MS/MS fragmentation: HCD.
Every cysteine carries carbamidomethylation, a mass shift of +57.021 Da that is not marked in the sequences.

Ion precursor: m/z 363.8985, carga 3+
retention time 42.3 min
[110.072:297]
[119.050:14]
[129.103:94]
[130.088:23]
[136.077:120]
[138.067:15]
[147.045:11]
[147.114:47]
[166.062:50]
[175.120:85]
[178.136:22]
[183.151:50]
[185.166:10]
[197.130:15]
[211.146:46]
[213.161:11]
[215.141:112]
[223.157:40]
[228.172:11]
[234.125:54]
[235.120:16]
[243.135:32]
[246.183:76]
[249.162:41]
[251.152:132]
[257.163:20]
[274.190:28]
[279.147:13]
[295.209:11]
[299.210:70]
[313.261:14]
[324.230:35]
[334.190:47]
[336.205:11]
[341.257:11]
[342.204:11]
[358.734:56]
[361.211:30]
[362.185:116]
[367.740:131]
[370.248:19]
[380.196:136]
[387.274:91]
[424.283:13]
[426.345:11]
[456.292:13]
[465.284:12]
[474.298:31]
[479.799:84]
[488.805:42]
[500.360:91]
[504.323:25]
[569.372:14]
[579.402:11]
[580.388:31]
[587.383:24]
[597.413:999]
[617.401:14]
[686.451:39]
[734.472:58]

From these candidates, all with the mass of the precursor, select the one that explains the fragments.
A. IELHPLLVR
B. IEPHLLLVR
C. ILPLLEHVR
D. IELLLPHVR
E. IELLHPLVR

(A)
The counts of b and y ions that match are 11 for A, 7 for B, 4 for C, 7 for D and 8 for E.

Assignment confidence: 99%
Fragment matches:
  175.12 y1
  274.19 y2
  387.27 y3
  500.36 y4
  597.41 y5
  299.21 y5(2+)
  734.47 y6
  367.74 y6(2+)
  424.28 y7(2+)
  488.81 y8(2+)
  243.14 b2
  257.16 y2-17
  370.25 y3-17
  580.39 y5-17
  479.80 y8-18(2+)
  215.14 a2
  183.15 int(PL-28)
  185.17 int(LV-28)
  211.15 int(PL)
  213.16 int(LV)
  223.16 int(LH-28)
  235.12 int(HP)
  251.15 int(LH)
  324.23 int(PLL)
  362.19 int(ELH-18)
  380.20 int(ELH)
  110.07 immonium H